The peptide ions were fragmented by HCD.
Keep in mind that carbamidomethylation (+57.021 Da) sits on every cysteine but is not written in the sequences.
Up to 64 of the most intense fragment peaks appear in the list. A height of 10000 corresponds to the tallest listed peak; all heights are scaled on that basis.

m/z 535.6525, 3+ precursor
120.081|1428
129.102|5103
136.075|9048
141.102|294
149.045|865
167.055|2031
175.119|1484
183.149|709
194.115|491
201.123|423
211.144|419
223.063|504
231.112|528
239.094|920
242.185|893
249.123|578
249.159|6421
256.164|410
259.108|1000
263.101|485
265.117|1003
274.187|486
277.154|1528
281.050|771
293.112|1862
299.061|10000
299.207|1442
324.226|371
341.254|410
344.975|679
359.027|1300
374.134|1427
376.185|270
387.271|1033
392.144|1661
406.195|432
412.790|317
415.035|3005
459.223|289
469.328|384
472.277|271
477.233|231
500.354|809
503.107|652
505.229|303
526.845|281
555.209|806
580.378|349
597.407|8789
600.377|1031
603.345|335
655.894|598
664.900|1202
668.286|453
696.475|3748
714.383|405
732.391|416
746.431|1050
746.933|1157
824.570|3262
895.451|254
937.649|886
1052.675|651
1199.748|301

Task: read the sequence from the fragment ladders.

The uncharged mass of the precursor at m/z 535.6525 (3+) is 1603.936 Da.

y ladder as read from the C-terminus, with water plus a proton (19.018) as the base:
y1 175.119: +156.101 = R
y2 274.187: +99.068 = V
y3 387.271: +113.084 = L/I
y4 500.354: +113.083 = L/I
y5 597.407: +97.053 = P
y6 696.475: +99.068 = V
y7 824.570: +128.095 = K
y8 937.649: +113.079 = L/I
y9 1052.675: +115.026 = D
y10 1199.748: +147.073 = F
Remainder from the last y ion to MH+: 405.19 = unidentified residues

b series, N-terminal end first, starting from the mass of a proton (1.007):
b2 277.154: +276.147 = tentatively L/I + Y, order unknown
b3 406.195: +129.041 = E
b5 668.286: +262.091 = tentatively D + F, or M + M, order unknown

So far the sequence reads (276.147 Da)EFDLKVPLLVR, with masses in place of the unread parts. L is written for L/I.

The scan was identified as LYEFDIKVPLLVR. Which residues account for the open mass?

- LY: calculated 276.147, observed 276.147
Calculated mass 1603.934 Da; observed 1603.936 Da.

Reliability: 99%
Peak assignments:
m/z 120.081: F immonium
m/z 136.075: Y immonium
m/z 175.119: y1+
m/z 183.149: int PL-CO
m/z 211.144: int PL
m/z 242.185: int IK
m/z 249.159: a2+
m/z 263.101: int FD
m/z 265.117: int YE-CO
m/z 274.187: y2+
m/z 277.154: b2+
m/z 293.112: int YE
m/z 299.207: y5++
m/z 324.226: int PLL
m/z 341.254: int IKV
m/z 374.134: int EFD-H2O
m/z 376.185: int FDI
m/z 387.271: y3+
m/z 392.144: int EFD
m/z 406.195: b3+
m/z 412.790: y7++
m/z 469.328: y8++
m/z 500.354: y4+
m/z 505.229: int EFDI
m/z 526.845: y9++
m/z 555.209: int YEFD
m/z 580.378: y5-NH3+
m/z 597.407: y5+
m/z 600.377: y10++
m/z 655.894: y11-H2O++
m/z 664.900: y11++
m/z 668.286: b5+
m/z 696.475: y6+
m/z 746.431: y12++
m/z 746.933: y12++ 13C
m/z 824.570: y7+
m/z 937.649: y8+
m/z 1052.675: y9+
m/z 1199.748: y10+